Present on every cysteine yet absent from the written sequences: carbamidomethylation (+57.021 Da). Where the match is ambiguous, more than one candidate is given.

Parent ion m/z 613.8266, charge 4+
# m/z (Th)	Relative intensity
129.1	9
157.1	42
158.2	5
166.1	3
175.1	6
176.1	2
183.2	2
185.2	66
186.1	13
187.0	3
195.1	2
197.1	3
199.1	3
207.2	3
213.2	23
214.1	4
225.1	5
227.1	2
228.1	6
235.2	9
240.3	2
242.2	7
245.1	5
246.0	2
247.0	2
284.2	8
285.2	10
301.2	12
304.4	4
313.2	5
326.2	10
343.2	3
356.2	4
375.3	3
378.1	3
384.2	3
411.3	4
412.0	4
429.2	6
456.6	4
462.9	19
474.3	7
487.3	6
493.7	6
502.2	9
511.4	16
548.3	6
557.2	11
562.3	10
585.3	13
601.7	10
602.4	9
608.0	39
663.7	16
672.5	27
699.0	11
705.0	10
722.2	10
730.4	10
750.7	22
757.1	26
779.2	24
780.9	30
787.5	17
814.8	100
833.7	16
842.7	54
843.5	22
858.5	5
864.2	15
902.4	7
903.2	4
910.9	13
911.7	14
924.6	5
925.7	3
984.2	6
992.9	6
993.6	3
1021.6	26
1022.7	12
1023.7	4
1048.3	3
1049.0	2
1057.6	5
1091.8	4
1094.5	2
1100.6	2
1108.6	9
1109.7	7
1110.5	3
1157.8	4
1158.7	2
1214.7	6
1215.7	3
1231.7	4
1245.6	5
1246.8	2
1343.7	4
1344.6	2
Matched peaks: {"a2 or y1-H2O": 157.1, "y1": 175.1, "b2": 185.2, "b5++": 235.2, "b3": 242.2, "y2-NH3": 245.1, "y3": 375.3, "y8++": 462.9, "y4": 474.3, "y9++": 511.4, "y15+++": 562.3, "y5-NH3": 585.3, "y5": 602.4, "y16+++": 608.0, "y18+++": 705.0, "y6": 730.4, "y20+++": 757.1, "y21+++": 780.9, "y7": 787.5, "b15++ or y15-H2O++": 833.7, "y15++": 842.7, "y16++": 910.9, "y8": 924.6, "y8 isotope": 925.7, "y9": 1021.6, "y9 isotope": 1022.7, "b10": 1094.5, "y10": 1108.6, "y10 isotope": 1109.7, "y11": 1245.6, "y11 isotope": 1246.8}
Interpretation: LAGVQYHPEVLHSPHGQQVLSR [99%]
Formula: C109H170N34O31
Precursor mass error: +0.1 ppm
Share of listed intensity explained: 47%
Protein match: GMP synthase [glutamine-hydrolyzing] (guaA, A0QSV0)
Position in protein: 165-186
Species: Mycolicibacterium smegmatis
Neutral mass: 2451.277 Da

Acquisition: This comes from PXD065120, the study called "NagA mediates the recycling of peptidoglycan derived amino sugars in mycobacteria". Sample: Mycolicibacterium smegmatis. Experimental condition: material: whole cells; medium: Middlebrook 7H9; time: mid-exponential phase (OD600 0.8); genotype: wild type. Digest: trypsin. MS instrument: Orbitrap Fusion. Low-resolution MS/MS; allow 0.5 m/z on fragment masses.